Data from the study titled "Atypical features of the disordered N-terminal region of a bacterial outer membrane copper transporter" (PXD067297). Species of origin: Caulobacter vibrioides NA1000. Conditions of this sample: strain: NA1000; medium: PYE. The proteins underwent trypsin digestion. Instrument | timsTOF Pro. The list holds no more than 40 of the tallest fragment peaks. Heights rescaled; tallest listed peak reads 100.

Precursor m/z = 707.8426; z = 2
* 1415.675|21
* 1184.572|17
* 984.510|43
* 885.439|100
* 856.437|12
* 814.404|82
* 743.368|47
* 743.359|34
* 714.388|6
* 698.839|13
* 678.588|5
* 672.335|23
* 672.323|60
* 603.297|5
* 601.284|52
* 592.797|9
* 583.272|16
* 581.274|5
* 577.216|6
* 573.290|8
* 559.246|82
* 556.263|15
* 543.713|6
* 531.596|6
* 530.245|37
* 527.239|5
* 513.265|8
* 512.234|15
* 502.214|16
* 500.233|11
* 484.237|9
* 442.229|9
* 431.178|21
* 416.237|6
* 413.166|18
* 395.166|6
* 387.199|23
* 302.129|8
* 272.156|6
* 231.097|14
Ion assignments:
* 387.199 = y3
* 559.246 = y5
* 672.335 = y6
* 743.368 = y7
* 814.404 = y8
* 885.439 = y9
* 984.510 = y10
* 1184.572 = y12
* 592.797 = y12++
* 231.097 = b2
* 302.129 = b3
* 431.178 = b4
* 530.245 = b5
* 601.284 = b6
* 672.323 = b7
* 743.359 = b8
* 856.437 = b9
* 484.237 = y10-NH3++
* 413.166 = b4-H2O
* 512.234 = b5-H2O
* 583.272 = b6-H2O
* 573.290 = a6
* 698.839 = parent-H2O++
First choice: TEAEVAAALGDPDR - secure
Modified residues: none; Chemical formula: C58H95N17O24; Monoisotopic mass: 1413.6736 Da; Intensity explained: 84%; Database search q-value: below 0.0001; Organism: Caulobacter vibrioides; Stretches of unproven order: T1-E2, G10-D11, P12-R14